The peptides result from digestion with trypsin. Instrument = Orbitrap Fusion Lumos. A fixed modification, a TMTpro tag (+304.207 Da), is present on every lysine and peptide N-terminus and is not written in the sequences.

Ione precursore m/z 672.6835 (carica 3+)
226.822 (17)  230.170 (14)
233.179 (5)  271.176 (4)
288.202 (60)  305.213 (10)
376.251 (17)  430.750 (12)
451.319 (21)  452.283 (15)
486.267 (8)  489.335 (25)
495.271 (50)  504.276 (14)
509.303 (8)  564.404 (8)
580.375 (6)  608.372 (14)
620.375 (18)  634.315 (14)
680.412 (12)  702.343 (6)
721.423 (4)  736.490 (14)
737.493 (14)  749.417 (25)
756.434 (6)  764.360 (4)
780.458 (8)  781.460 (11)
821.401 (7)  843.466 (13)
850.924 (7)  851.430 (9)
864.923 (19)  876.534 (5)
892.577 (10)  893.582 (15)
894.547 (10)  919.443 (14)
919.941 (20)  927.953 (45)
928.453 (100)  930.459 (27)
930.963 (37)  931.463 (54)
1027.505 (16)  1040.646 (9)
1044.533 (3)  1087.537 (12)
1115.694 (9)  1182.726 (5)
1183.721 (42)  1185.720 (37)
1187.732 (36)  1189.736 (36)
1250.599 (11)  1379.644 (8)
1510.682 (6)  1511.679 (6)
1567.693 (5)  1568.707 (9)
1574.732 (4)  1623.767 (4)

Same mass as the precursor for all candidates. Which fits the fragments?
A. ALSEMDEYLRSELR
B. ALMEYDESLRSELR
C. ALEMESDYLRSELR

Select B (ALMEYDESLRSELR).

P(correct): 99%
Matched peaks: 288.202 (y2), 495.271 (y8²⁺), 749.417 (b4), 489.335 (b2), 864.923 (b12²⁺), 620.375 (b3), 376.251 (b1), 1027.505 (b6), 504.276 (y4), 634.315 (y10²⁺), 843.466 (y7-NH3), 430.750 (y7²⁺), 1087.537 (y9-NH3), 1250.599 (y10-NH3), 305.213 (tag ion), 1379.644 (y11-NH3), 486.267 (y4-H2O), 1511.679 (y12-NH3 13C), 1510.682 (y12-NH3), 756.434 (y6-NH3), 764.360 (y12²⁺), 271.176 (y2-NH3), 1623.767 (y13-NH3), 721.423 (a4)